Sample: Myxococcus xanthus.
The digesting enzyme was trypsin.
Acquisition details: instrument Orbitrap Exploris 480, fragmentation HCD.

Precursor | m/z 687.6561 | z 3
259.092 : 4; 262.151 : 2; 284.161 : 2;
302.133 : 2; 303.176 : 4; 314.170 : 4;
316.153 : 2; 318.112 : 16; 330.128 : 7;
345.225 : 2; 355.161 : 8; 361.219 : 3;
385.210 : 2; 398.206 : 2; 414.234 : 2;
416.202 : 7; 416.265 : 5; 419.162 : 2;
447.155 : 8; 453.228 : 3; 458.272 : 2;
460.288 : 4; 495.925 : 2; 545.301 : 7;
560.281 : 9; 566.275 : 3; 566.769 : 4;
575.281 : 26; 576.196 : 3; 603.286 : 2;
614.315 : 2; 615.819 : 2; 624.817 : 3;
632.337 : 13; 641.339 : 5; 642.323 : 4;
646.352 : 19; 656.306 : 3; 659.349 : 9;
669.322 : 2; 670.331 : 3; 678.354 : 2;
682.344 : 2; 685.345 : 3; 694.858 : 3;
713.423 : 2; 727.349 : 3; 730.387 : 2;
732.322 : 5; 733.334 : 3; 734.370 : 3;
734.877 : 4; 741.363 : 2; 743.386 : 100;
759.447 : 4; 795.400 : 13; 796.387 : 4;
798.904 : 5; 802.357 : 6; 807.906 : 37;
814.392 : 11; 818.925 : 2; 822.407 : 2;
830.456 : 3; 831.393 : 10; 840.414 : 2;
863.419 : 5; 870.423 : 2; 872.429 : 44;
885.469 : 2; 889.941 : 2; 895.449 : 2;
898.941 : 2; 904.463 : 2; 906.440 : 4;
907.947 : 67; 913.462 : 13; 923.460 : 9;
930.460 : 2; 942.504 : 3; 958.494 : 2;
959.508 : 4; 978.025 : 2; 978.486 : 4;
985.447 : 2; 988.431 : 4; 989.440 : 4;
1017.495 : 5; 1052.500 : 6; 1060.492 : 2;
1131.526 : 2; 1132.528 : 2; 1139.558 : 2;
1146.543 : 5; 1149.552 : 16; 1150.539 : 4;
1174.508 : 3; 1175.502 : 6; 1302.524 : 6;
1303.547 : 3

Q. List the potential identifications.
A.
#1 DMAEEPASRDEAITEAVAR (99%)

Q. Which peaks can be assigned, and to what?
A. {"internal EE": 259.092, "internal TEA": 302.133, "internal EAI": 314.170, "b3": 318.112, "internal AEE": 330.128, "y3": 345.225, "y4": 416.265, "a4": 419.162, "b4": 447.155, "y5": 545.301, "b5": 576.196, "y11++": 615.819, "y6": 646.352, "y12++": 659.349, "y13++": 694.858, "y14-NH3++": 734.877, "y14++": 743.386, "y15-H2O++": 798.904, "y15++": 807.906, "y16-H2O++": 863.419, "y16++": 872.429, "y17-H2O++": 898.941, "y17++": 907.947, "y9": 959.508, "b12": 1302.524}
Probably mixed in: ADKVAEAEVPEQYGDVVSR, 3+, precursor 688.01. Ions: y2 262.151, y3 361.219, b4 414.234, y4 460.288, b6 614.315, y6 632.337, y7 795.400, b8 814.392, b9 913.462, y8 923.460, y9 1052.500, b11 1139.558, y10 1149.552